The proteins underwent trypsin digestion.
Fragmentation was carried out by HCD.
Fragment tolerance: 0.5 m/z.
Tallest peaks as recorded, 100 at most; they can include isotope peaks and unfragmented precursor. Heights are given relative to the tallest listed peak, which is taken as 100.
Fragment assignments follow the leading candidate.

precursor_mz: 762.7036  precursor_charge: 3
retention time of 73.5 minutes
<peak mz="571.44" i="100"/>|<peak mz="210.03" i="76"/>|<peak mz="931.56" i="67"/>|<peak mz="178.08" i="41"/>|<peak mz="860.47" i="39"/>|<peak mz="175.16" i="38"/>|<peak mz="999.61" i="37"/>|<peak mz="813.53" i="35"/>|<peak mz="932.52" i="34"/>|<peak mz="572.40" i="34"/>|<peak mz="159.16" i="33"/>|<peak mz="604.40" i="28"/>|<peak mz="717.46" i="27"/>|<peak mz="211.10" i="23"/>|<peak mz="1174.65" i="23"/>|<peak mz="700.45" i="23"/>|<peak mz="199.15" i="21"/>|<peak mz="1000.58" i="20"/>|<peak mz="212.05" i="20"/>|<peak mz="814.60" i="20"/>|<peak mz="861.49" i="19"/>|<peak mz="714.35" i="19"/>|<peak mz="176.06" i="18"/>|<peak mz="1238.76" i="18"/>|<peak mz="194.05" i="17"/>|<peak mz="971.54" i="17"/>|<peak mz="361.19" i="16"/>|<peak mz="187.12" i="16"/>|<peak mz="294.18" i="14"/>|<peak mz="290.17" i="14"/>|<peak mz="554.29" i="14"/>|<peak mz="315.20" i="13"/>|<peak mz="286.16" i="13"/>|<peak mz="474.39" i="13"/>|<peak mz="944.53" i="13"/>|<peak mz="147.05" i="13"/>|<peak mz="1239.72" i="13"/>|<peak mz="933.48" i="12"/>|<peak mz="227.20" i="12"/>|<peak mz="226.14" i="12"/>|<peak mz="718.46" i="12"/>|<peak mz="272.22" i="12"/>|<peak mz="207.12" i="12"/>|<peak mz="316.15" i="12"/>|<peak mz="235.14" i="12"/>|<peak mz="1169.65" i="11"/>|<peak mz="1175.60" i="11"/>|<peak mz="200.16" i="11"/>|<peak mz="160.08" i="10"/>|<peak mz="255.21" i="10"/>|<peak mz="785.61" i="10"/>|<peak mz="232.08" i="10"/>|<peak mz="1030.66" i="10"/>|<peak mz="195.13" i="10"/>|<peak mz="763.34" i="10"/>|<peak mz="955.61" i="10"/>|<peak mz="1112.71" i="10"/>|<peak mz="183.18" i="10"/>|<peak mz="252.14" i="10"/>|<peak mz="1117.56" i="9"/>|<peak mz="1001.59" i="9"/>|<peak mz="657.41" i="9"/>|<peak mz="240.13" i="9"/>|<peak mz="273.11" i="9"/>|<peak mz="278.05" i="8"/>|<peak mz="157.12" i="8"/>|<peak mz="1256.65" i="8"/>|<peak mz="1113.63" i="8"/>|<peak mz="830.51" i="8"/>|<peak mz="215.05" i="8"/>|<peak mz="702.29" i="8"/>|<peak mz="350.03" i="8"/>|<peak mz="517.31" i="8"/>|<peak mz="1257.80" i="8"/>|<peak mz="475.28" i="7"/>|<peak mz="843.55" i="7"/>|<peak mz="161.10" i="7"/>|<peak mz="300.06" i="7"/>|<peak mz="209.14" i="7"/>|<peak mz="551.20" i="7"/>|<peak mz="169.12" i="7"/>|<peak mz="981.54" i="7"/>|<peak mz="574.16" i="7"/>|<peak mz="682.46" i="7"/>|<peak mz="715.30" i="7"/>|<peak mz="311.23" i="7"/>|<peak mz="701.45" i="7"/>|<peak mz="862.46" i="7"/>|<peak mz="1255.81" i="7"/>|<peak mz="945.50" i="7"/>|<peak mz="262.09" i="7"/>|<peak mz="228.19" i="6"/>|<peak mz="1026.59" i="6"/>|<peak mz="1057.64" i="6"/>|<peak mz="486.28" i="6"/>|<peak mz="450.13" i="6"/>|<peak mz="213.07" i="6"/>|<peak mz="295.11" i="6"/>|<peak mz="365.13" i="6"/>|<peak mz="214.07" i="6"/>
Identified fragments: 175.16 = y1; 290.17 = y2; 361.19 = y3; 474.39 = y4; 571.44 = y5; 700.45 = y6; 860.47 = y7; 931.56 = y8; 1030.66 = y9; 1117.56 = y10; 1174.65 = y11; 1026.59 = y19²⁺; 235.14 = b2; 657.41 = b6; 813.53 = b8; 1112.71 = b10; 1169.65 = b11; 1256.65 = b12; 272.22 = y2-H2O; 682.46 = y6-H2O; 843.55 = y7-NH3; 981.54 = b9-H2O; 207.12 = a2; 971.54 = a9; 714.35 = b7 or b14²⁺; 159.16 = immonium W; 572.40 = y5 isotope; 701.45 = y6 isotope; 814.60 = b8 isotope; 861.49 = y7 isotope; 932.52 = y8 isotope; 1113.63 = b10 isotope; 1175.60 = y11 isotope; 1257.80 = b12 isotope
Peptide call: FSDVAHGVWIGSVAC[+57.0215]EPLADR (confidence 0.99)
Molecular formula: C101H152N28O31S; Monoisotopic mass: 2285.0899 Da; Mass error: -0.4 ppm; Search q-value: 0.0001; Precursor neutral mass: 2285.089 Da; Order taken from the database: F1-S2, D3-H6, G7-V8, W9-I10